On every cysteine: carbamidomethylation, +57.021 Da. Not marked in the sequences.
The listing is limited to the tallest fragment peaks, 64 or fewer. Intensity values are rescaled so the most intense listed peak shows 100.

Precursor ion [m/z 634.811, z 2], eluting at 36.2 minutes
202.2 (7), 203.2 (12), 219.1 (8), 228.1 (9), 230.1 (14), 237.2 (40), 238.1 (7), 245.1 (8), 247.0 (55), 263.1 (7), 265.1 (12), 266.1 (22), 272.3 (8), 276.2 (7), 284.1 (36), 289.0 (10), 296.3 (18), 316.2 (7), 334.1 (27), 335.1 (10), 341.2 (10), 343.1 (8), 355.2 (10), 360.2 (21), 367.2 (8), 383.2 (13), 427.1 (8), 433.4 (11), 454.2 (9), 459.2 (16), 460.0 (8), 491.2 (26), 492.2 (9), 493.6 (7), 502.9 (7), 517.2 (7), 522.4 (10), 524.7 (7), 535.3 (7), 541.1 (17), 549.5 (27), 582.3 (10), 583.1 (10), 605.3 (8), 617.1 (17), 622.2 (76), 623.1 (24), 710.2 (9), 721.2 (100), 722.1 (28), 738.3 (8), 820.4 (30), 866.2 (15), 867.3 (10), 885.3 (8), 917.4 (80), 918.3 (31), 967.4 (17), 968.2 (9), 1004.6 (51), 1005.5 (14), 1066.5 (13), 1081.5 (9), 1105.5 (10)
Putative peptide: YTSPVVMMANR
Confidence in the match: secure, 99%
Formula: C54H89N15O16S2
Intensity explained: 60%
Bond coverage: 9 of 10
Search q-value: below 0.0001
Protein's organism: Bacillus subtilis
Peaks accounted for: y6 at 721.2; y8 at 917.4; y5 at 622.2; b2-H2O at 247.0; y9 at 1004.6; a2 at 237.2; y8 M+1 at 918.3; y7 at 820.4; y6 M+1 at 722.1; b3-H2O at 334.1; y4 at 491.2; y5 M+1 at 623.1; y3 at 360.2; y8²⁺ at 459.2; y9 M+1 at 1005.5; b2 at 265.1; y10 at 1105.5; y2 at 289.0; y4 M+1 at 492.2; y3-NH3 at 343.1; y2-NH3 at 272.3; y5-NH3 at 605.3; y9²⁺ at 502.9; y9-H2O²⁺ at 493.6

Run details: Organism(s): Bacillus subtilis subsp. subtilis NCIB 3610 = ATCC 6051 = DSM 10. Recorded for this sample: strain: NCIB 3610; material: pellicle biofilm cells; time: 28 h. enzyme=trypsin. Spectra were acquired by HCD fragmentation. The fragment scans are low resolution (about ±0.5 m/z).